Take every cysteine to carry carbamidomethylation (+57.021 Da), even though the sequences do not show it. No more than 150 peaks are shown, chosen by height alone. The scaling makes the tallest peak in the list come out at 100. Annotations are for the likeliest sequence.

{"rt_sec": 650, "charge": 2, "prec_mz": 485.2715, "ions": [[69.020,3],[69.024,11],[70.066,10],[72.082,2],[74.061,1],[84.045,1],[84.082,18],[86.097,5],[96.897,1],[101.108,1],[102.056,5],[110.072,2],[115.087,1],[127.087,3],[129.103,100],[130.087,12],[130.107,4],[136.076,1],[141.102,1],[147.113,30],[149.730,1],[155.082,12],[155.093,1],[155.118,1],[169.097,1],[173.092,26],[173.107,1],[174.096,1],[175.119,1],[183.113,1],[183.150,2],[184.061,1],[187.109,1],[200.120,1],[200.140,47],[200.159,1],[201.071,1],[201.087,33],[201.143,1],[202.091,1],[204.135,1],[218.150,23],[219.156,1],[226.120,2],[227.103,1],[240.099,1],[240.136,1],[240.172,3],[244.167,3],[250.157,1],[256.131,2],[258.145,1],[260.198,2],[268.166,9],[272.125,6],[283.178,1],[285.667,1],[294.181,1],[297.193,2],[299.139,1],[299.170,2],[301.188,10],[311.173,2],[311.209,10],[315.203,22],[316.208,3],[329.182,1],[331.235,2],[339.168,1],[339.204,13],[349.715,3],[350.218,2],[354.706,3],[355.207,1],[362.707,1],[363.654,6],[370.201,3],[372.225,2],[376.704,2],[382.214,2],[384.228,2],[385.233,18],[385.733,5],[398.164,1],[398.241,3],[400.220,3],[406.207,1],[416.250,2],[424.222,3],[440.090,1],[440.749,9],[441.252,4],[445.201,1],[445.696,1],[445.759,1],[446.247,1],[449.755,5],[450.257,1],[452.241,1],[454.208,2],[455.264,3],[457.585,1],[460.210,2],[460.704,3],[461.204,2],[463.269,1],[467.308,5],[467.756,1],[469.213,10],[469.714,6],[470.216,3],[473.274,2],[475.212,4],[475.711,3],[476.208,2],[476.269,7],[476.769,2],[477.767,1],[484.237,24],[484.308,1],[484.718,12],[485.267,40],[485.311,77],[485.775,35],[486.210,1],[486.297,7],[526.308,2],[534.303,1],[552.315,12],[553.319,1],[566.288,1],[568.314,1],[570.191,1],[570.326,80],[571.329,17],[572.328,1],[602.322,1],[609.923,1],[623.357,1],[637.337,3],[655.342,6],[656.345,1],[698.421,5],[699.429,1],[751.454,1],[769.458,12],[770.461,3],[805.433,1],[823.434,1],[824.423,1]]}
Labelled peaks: 147.113 = y1 | 218.150 = y2 | 315.203 = y3 | 416.250 = y4 | 473.274 = y5 | 570.326 = y6 | 285.667 = y6²⁺ | 698.421 = y7 | 349.715 = y7²⁺ | 769.458 = y8 | 385.233 = y8²⁺ | 449.755 = y9²⁺ | 201.087 = b2 | 272.125 = b3 | 400.220 = b4 | 655.342 = b7 | 376.704 = b8²⁺ | 823.434 = b9 | 129.103 = y1-H2O | 130.087 = y1-NH3 | 200.140 = y2-H2O | 297.193 = y3-H2O | 398.241 = y4-H2O | 455.264 = y5-H2O | 552.315 = y6-H2O | 751.454 = y8-H2O | 440.749 = y9-H2O²⁺ | 382.214 = b4-H2O | 240.136 = b5-H2O²⁺ | 637.337 = b7-H2O | 173.092 = a2 | 372.225 = a4 | 476.269 = parent-H2O²⁺ | 127.087 = int PG-CO | 141.102 = int PA-CO | 155.082 = int PG | 169.097 = int PA | 256.131 = int PGT | 283.178 = int KPG | 311.173 = int EAK-H2O | 329.182 = int EAK | 384.228 = int KPGT | 424.222 = int PGTPA | 70.066 = imm(P) | 74.061 = imm(T) | 84.045 = imm(E-H2O) | 84.082 = imm(K-NH3) | 101.108 = imm(K) | 102.056 = imm(E) | 130.107 = y1-H2O iso1 | 174.096 = a2 iso1 | 202.091 = b2 iso1 | 219.156 = y2 iso1 | 316.208 = y3 iso1 | 350.218 = y7²⁺ iso1 | 385.733 = y8²⁺ iso1 | 441.252 = y9-H2O²⁺ iso1 | 450.257 = y9²⁺ iso1 | 476.769 = parent-H2O²⁺ iso1 | 553.319 = y6-H2O iso1 | 571.329 = y6 iso1 | 572.328 = y6 iso2 | 656.345 = b7 iso1 | 699.429 = y7 iso1 | 770.461 = y8 iso1
Candidates: {"AEAKPGTPAK": 0.99}
Modified residues: none
Elemental formula: C42H72N12O14
Precursor mass error: -0.7 ppm
Explained intensity: 62%
Backbone bonds with an ion: 9 of 9
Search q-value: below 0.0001
Protein match: Nucleolar and coiled-body phosphoprotein 1 (Nolc1, E9Q5C9)
Order not shown by the fragments: none

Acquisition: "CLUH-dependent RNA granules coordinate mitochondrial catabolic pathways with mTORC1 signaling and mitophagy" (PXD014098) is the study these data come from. Material from Mus musculus was analysed. Proteins extracted in 4% SDS, acetone precipitated, reduced/alkylated, LysC/trypsin digested, SDB-RPS StageTip desalted; Easy nLC 1000 with 50 cm C18 column, 240 min gradient, Q Exactive Plus DDA top10 HCD; MaxQuant LFQ. Recorded for this sample: material: primary hepatocytes; genotype: liver-specific Cluh knockout. Digestion enzyme: trypsin. Precursor fragmentation: HCD.